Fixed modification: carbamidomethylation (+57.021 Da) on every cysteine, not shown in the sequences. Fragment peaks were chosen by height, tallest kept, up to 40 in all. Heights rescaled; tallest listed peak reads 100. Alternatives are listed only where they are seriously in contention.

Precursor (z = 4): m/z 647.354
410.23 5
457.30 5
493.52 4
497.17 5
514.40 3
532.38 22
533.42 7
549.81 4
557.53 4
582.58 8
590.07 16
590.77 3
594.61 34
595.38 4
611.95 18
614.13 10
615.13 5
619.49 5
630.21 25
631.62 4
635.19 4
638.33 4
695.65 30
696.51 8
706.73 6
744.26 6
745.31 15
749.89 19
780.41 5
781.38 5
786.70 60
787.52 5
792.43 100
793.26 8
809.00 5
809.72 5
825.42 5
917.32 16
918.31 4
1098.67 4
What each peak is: y17^3 611.95; y11^2 614.13; b6-NH3 638.33; y12^2 695.65; y13^2 745.31; y21^3 749.89; y14^2 780.41; y22^3 or b15-H2O^2 792.43; y15^2 809.00; y17^2 917.32; b11 1098.67
Peptide: LVQENAVSEGAVYIQTTRGVAPRK [0.99]
Modified residues: none; Calculated mass: 2585.3925 Da; Backbone bonds with an ion: 7 of 23; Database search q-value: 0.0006; Protein match: D-alanine aminotransferase (dat, O07597); Position in protein: 76-99

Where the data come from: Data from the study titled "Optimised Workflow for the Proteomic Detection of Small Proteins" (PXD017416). The sample was prepared from Bacillus subtilis subsp. subtilis str. 168. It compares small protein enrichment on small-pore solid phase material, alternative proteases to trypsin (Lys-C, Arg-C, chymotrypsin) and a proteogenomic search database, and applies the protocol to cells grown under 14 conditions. The sample: strain: 168 trp+; material: cells (intracellular proteins); extract: Lys-C digest; method: LTQ Orbitrap Elite, CID. Proteins were subjected to digestion with trypsin. The fragments were produced by CID. Fragment m/z values are accurate only to about 0.5.